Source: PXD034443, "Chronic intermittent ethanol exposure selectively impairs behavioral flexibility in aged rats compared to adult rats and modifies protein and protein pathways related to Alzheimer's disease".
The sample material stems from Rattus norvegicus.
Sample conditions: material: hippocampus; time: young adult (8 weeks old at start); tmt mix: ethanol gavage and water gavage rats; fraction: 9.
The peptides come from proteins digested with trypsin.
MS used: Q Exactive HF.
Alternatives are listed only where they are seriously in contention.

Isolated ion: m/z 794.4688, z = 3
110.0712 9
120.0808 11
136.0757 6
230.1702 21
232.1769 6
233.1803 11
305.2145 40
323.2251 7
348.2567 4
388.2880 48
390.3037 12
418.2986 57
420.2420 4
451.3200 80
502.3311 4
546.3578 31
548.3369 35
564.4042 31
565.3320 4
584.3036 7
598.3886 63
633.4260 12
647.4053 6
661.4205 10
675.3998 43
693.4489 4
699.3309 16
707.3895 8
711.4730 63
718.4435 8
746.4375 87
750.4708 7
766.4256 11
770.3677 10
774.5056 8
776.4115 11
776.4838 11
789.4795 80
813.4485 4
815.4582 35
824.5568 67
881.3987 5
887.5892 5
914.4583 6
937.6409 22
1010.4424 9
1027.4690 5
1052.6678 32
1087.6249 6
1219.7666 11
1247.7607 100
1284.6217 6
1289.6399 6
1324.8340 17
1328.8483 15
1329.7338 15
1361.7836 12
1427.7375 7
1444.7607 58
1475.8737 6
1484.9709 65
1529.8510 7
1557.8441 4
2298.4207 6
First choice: [+304.2071]-LQEAC[+47.9847]K[+304.2071]DILLFK[+304.2071]
Assignment confidence: 0.90
Alternatives: none
Precursor error: -0.5 ppm
Bonds covered: 11 of 11
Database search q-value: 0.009
Neutral mass: 2380.385 Da
Stretches of unproven order: none
Fragment annotation: {"b4": 746.44, "y1": 451.32, "y4": 824.56, "y7": 1484.97, "y2": 598.39, "y3": 711.47, "b7": 1444.76, "b1": 418.30, "b3": 675.40, "intact tag": 305.21, "int K[+304.2071]D": 548.34, "y6": 1052.67, "b2": 546.36, "y5": 937.64, "int C[+47.9847]K[+304.2071]D": 699.33, "b6": 1329.73, "a1": 390.30, "imm F": 120.08, "int AC[+47.9847]K[+304.2071]D": 770.37, "int K[+304.2071]DI": 661.42, "a4": 718.44, "int K[+304.2071]DIL": 774.51, "a8": 1529.85, "b7-NH3": 1427.74, "int C[+47.9847]K[+304.2071]": 584.30, "a3": 647.41, "b8": 1557.84}